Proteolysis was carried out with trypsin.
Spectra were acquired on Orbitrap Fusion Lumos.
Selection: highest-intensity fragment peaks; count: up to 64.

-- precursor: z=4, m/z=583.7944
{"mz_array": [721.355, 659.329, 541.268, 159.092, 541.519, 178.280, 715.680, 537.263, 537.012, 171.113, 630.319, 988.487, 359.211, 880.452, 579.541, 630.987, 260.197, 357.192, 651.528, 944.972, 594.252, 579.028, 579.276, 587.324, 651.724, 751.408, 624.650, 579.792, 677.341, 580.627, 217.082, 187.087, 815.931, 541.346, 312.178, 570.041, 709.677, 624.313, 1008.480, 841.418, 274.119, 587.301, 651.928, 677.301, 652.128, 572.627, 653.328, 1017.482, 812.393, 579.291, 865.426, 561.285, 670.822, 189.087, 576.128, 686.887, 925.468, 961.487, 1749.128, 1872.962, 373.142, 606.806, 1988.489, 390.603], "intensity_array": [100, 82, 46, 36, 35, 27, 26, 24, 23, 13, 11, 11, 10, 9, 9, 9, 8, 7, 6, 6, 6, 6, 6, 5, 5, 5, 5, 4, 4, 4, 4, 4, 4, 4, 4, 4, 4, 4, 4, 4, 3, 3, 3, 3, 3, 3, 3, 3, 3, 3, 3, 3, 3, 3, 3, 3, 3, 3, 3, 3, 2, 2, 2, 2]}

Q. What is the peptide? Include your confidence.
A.
1. GLWSEEEEAKVIEDAKEEIK (confidence 0.99)

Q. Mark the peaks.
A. 159.092 = Imm-W; 171.113 = b2; 189.087 = int. SE-28; 217.082 = int. SE; 260.197 = y2; 274.119 = int. WS; 357.192 = b3; 359.211 = y6^2; 541.268 = y18^4; 541.519 = y18^4 isotope; 579.291 = precursor-18^4; 579.541 = precursor-17^4; 579.792 = precursor-17^4 isotope; 587.301 = y15^3; 587.324 = y10^2; 630.319 = y16^3; 659.329 = y17^3; 677.341 = b12-18^2; 686.887 = y12^2; 721.355 = y18^3; 751.408 = y13^2; 815.931 = y14^2; 880.452 = y15^2; 944.972 = y16^2; 961.487 = y8; 988.487 = y17^2